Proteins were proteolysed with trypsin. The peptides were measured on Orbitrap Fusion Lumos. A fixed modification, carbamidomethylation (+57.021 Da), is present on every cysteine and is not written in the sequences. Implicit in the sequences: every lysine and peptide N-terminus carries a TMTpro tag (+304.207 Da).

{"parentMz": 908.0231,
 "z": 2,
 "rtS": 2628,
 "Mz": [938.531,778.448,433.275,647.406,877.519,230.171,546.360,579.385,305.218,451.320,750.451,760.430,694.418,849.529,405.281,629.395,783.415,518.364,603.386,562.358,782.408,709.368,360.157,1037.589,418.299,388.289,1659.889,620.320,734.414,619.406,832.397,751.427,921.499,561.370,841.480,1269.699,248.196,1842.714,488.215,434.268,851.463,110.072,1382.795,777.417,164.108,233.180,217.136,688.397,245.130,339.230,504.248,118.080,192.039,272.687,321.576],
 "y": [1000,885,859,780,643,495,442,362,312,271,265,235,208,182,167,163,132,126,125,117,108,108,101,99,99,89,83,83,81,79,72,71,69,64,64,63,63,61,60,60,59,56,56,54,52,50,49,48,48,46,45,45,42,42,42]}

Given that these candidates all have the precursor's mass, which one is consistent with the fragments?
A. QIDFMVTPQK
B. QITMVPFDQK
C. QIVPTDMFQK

Select B (QITMVPFDQK). Tally of matched b and y ions: 5 for A, 12 for B and 5 for C.

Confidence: 99%
Fragment ions: 938.531: y5, 778.448: b4, 433.275: b1, 647.406: b3, 877.519: b5, 546.360: b2, 579.385: y2, 305.218: cleaved tag, 451.320: y1, 750.451: a4, 760.430: b4-H2O, 694.418: y3, 849.529: a5, 405.281: a1, 629.395: b3-H2O, 518.364: a2, 562.358: y2-NH3, 360.157: PFD internal, 1037.589: y6, 619.406: a3, 921.499: y5-NH3, 561.370: y2-H2O, 841.480: y4, 1269.699: y8, 488.215: PFDQ internal, 1382.795: y9, 217.136: PF-CO internal, 245.130: PF internal